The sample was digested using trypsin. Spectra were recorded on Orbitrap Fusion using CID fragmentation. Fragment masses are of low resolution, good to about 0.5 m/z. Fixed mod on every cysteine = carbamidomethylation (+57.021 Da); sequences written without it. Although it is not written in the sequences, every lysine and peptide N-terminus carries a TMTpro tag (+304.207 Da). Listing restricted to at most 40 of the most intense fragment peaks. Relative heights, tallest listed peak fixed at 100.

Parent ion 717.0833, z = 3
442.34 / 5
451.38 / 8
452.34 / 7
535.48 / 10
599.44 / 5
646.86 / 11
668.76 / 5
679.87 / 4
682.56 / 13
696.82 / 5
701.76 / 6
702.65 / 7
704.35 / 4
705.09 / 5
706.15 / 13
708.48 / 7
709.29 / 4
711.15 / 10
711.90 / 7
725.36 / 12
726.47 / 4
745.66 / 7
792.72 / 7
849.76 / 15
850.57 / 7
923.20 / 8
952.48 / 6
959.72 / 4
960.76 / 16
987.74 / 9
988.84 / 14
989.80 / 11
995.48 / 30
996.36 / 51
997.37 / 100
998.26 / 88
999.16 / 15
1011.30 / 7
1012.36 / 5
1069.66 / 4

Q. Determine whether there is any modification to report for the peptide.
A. None to report.

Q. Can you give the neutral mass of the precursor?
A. In daltons, 2148.228, from (m/z − 1.00728) × 3.

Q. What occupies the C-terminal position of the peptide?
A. K (lysine).

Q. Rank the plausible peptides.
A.
  FGTDLNQGEKK (99%)

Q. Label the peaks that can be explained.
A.
442.34	y2++
451.38	y1
535.48	y4++
599.44	y5++
711.15	precursor-H2O+++
725.36	b4
726.47	b4 13C
849.76	y10++
952.48	b6
1069.66	y4

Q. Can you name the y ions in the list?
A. y1, y2, y4, y5 and y10.

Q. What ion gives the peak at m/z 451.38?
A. The annotation at m/z 451.38 is y1, which stands for the last residue (K), charge 1+.

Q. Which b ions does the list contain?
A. b4 and b6.

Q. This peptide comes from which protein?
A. Striatin-4 (STRN4, Q9NRL3), residues 137 to 147.